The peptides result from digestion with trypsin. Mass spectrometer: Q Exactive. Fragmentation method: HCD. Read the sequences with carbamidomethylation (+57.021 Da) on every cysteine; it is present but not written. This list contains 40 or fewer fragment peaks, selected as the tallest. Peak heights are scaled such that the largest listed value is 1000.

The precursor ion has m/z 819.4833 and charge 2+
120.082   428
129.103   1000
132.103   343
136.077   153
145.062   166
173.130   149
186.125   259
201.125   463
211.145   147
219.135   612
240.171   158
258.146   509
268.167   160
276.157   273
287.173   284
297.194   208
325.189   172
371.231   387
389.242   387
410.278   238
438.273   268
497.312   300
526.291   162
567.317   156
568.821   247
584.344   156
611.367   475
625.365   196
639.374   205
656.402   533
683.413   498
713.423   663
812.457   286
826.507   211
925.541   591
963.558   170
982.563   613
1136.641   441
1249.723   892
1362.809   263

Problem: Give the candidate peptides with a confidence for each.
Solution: TGKPLSVELGPGILGSI
Est. probability: 99%
Other candidates: -

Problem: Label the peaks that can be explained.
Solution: y1 = 132.103, int. GS = 145.062, int. GK = 186.125, y2-H2O = 201.125, int. PL = 211.145, y2 = 219.135, y3-H2O = 258.146, int. LGP = 268.167, y3 = 276.157, b3 = 287.173, int. LGPG = 325.189, y4-H2O = 371.231, y4 = 389.242, int. PGILG = 438.273, b5 = 497.312, int. PLSVE = 526.291, b6-NH3 = 567.317, b12++ = 568.821, b6 = 584.344, b13++ = 625.365, int. PLSVEL = 639.374, y7 = 656.402, b7 = 683.413, y8 = 713.423, b8 = 812.457, y9 = 826.507, b9 = 925.541, b10 = 982.563, b12 = 1136.641, b13 = 1249.723, b14 = 1362.809